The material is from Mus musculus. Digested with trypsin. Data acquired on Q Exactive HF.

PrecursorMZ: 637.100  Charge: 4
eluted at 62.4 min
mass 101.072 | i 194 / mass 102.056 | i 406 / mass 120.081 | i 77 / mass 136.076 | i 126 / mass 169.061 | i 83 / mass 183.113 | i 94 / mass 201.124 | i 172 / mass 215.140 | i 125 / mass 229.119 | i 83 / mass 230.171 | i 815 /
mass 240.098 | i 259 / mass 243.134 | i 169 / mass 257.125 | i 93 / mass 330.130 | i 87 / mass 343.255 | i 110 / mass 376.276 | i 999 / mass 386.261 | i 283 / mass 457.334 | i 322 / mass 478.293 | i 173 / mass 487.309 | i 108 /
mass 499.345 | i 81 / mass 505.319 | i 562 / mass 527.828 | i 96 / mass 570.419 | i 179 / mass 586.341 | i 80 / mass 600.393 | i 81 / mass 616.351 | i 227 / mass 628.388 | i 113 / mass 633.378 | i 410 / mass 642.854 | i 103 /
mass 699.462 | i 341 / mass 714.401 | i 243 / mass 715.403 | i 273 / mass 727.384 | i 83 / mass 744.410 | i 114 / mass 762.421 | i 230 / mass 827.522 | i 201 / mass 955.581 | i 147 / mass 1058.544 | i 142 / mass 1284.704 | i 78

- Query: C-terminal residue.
  K (lysine).

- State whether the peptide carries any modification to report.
  Yes, this peptide has a TMT 6/10/11-plex tag on K2 and a TMT 6/10/11-plex tag on K18.

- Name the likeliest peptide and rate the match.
  VK(+229.16)LEQQVDDLEGSLEQEK(+229.16) (secure, 99%)

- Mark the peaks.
  376.276 y(1), 230.171 whole tag, 505.319 y(2), 633.378 y(3), 102.056 Imm-E, 699.462 b(4), 457.334 b(2), 762.421 y(4), 616.351 y(3)-NH3, 827.522 b(5), 101.072 Imm-Q, 570.419 b(3), 478.293 b(6)²⁺, 201.124 internal SL, 243.134 internal LE, 955.581 b(6), 215.140 internal LE-CO, 744.410 y(4)-H2O, 487.309 y(2)-H2O, 642.854 b(9)²⁺, 527.828 b(7)²⁺, 183.113 internal SL-H2O, 257.125 internal QQ, 330.130 internal VDD, 229.119 internal DL, 600.393 internal K(+229.16)LE, 1284.704 b(9)

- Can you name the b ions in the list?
  b2, b3, b4, b5, b6, b7 and b9.

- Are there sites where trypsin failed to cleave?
  1, C-terminal to K2.

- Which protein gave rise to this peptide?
  Myosin-6 (Myh6, Q02566), residues 1027 to 1044 (not unique: other genes encoding it, 1).

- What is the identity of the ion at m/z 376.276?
  The peak at m/z 376.276 is y(1): the last residue (K), charge 1+.